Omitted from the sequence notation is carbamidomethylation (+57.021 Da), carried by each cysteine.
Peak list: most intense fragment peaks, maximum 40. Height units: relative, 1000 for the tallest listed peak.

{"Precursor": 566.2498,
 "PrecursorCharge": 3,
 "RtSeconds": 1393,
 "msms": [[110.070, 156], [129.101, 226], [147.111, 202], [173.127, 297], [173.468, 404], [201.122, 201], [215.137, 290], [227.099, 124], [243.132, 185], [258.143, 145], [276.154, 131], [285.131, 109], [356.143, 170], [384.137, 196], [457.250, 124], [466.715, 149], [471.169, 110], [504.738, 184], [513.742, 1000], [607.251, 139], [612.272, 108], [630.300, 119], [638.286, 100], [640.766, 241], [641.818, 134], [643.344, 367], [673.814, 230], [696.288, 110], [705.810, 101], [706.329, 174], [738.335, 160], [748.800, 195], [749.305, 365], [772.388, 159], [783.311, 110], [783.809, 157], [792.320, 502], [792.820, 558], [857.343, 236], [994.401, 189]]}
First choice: ISSEGTQHSYSDEEK (confidence 99%)
Modified residues: none
Formula: C69H105N19O31
Mass error: +3.1 ppm
Share of listed intensity explained: 43%
Cleavages seen: 8 of 14
From protein: Plastin-1 (ROHU_014347, A0A498NV44)
Protein positions: 110-124
Order not shown by the fragments: S3-E4, G5-Q7, S9-Y10, S11-E13
Ion assignments: y14 2+ 13C = 792.820; y14 2+ = 792.320; a2 = 173.127; y11 2+ = 640.766; y7 = 857.343; y1-H2O = 129.101; y1 = 147.111; b2 = 201.122; y13 2+ = 748.800; y8 = 994.401; y14-NH3 2+ = 783.809; imm(H) = 110.070; y2-H2O = 258.143; y5 = 607.251; y2 = 276.154; y14-H2O 2+ = 783.311; y12-H2O 2+ = 696.288

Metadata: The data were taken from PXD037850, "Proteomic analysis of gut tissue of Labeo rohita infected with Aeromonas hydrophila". This one is from Labeo rohita. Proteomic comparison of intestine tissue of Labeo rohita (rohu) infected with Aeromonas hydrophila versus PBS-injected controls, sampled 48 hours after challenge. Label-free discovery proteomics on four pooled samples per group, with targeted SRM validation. Sample conditions: material: intestine tissue; treatment: vehicle (PBS injection); time: 48 hours post infection. The enzyme used for digestion was trypsin. Instrument: Orbitrap Fusion, HCD.